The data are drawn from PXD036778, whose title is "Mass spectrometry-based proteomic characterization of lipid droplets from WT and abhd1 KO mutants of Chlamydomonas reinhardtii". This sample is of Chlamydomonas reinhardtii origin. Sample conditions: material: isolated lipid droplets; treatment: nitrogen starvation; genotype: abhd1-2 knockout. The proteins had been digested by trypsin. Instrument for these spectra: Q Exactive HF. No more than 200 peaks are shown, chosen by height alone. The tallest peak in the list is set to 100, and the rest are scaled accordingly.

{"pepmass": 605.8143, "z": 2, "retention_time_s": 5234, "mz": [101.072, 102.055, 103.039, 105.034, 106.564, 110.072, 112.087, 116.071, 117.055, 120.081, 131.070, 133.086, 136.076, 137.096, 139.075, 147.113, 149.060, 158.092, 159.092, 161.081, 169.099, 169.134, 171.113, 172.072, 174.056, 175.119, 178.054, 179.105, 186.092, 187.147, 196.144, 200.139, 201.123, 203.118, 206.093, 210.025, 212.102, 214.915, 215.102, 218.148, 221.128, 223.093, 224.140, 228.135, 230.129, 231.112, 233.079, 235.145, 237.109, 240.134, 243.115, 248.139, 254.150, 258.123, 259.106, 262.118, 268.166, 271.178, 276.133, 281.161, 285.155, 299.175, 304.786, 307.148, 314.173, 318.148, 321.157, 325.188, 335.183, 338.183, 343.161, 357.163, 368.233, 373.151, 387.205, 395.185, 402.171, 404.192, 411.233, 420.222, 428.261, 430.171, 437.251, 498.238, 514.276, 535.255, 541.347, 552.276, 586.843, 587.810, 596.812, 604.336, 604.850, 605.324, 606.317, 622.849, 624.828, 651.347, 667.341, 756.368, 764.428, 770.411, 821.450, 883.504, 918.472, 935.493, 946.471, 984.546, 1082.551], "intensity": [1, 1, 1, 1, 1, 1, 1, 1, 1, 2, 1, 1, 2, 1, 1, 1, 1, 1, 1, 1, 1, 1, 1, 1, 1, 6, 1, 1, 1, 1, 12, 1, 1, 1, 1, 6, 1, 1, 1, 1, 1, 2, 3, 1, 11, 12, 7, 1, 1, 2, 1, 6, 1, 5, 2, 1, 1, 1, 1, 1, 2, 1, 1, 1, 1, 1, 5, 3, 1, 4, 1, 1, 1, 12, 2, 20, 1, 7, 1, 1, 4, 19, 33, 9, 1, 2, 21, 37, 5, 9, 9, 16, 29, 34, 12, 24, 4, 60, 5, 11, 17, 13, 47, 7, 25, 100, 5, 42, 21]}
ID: QFNGLVDVYR
Estimated confidence: 99%
Competing matches: none
PTMs: none; Calculated monoisotopic mass: 1209.6142 Da; Matched intensity: 56%; Bond coverage: 9 of 9; Observed mass: 1209.614 Da
Marked peaks:
* 101.07 = a1
* 112.09 = imm. R-NH3
* 120.08 = imm. F
* 136.08 = imm. Y
* 158.09 = y1-NH3
* 171.11 = int. GL
* 172.07 = int. NG
* 175.12 = y1
* 215.10 = int. VD
* 248.14 = a2
* 258.12 = b2-H2O
* 259.11 = b2-NH3
* 262.12 = int. FN
* 276.13 = b2
* 285.16 = int. NGL
* 314.17 = int. VDV
* 321.16 = y2-NH3
* 338.18 = y2
* 373.15 = b3-NH3
* 411.23 = y7^2
* 420.22 = y3-NH3
* 430.17 = b4-NH3
* 437.25 = y3
* 535.26 = y4-NH3
* 552.28 = y4
* 596.81 = parent-H2O^2
* 651.35 = y5
* 756.37 = b7-H2O
* 764.43 = y6
* 821.45 = y7
* 918.47 = y8-NH3
* 935.49 = y8
* 1082.55 = y9